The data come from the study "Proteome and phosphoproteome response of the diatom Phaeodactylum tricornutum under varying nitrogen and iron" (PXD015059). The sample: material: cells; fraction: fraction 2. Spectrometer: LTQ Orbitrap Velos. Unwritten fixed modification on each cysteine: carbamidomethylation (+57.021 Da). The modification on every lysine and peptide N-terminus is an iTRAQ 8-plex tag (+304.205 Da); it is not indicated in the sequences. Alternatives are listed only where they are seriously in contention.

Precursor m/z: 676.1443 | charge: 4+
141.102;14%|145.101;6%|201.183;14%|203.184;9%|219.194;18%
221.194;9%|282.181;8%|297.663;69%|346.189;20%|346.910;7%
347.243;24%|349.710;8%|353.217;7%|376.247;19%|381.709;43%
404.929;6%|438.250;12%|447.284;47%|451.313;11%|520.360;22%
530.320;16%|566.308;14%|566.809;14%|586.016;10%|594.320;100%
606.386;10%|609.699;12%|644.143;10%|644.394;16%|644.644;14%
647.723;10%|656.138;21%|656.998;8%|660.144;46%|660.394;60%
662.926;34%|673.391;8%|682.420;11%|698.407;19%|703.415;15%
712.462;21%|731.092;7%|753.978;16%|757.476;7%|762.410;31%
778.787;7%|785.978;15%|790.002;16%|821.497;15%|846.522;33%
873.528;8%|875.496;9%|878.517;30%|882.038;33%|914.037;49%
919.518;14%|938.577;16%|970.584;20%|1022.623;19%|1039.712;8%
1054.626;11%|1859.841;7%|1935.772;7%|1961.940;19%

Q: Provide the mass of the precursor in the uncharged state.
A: 2700.548 Da, from (m/z − 1.00728) × 4.

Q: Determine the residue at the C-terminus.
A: K (lysine).

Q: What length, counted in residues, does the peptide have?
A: Peptide length = 17 residues.

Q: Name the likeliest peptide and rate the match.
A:
1) AAM(+15.99)PALANAM(+15.99)VIGDKRK, probability 99%

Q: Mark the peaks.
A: 451.313 (y(1) +K), 1039.712 (y(3) +KR), 520.360 (y(3)²⁺), 347.243 (y(3)³⁺), 606.386 (y(5)²⁺ +GD), 662.926 (y(6)²⁺ +I), 712.462 (y(7)²⁺ +V), 785.978 (y(8)²⁺ +M(+15.99)), 821.497 (y(9)²⁺ +A), 878.517 (y(10)²⁺ +N), 586.016 (y(10)³⁺), 914.037 (y(11)²⁺ +A), 609.699 (y(11)³⁺), 970.584 (y(12)²⁺ +L), 1054.626 (y(14)²⁺ +PA), 703.415 (y(14)³⁺), 376.247 (b(1) +A), 447.284 (b(2) +A), 594.320 (b(3) +M(+15.99)), 762.410 (b(5) +PA), 875.496 (b(6) +L), 753.978 (y(8)-CH4SO²⁺), 846.522 (y(10)-CH4SO²⁺), 882.038 (y(11)-CH4SO²⁺), 938.577 (y(12)-CH4SO²⁺), 1022.623 (y(14)-CH4SO²⁺), 530.320 (b(3)-CH4SO), 698.407 (b(5)-CH4SO), 660.144 (p-CH4SO⁴⁺), 282.181 (internal PAL), 353.217 (internal PALA), 660.394 (p-CH4SO⁴⁺ isotope)

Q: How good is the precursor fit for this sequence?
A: theoretical_mz=676.1459; error=-2.4 ppm.

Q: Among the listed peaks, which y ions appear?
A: y1, y3, y5, y6, y7, y8, y9, y10, y11, y12 and y14.